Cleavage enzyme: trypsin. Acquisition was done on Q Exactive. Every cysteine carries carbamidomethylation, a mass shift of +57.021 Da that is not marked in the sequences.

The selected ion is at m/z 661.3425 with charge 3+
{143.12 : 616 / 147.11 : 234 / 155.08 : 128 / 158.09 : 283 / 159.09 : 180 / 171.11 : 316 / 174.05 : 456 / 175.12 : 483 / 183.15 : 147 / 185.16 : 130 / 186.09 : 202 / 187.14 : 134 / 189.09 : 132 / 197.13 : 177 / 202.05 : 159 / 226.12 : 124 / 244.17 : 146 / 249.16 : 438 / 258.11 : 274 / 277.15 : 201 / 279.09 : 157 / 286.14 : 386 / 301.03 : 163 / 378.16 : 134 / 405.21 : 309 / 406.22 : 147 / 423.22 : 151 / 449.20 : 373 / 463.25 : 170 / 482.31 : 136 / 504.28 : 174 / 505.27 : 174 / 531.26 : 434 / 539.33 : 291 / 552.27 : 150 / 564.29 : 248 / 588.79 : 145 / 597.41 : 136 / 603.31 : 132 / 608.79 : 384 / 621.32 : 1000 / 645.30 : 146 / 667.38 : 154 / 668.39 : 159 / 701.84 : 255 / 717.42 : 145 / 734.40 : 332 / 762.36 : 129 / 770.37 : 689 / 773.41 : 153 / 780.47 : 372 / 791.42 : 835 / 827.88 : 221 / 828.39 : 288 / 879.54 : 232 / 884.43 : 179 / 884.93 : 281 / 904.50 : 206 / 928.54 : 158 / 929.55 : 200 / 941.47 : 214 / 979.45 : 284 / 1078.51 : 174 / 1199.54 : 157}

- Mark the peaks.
  * 147.11 = y1
* 406.22 = y4
* 463.25 = y5
* 564.29 = y6
* 621.32 = y7
* 734.40 = y8
* 791.42 = y9
* 904.50 = y10
* 171.11 = b2
* 286.14 = b3
* 449.20 = b4
* 979.45 = b9
* 1078.51 = b10
* 603.31 = y7-H2O
* 773.41 = y9-H2O
* 143.12 = a2
* 378.16 = internal VDY

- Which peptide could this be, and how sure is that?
  AVDYVKDGMVIGLGTGSTAK (99%)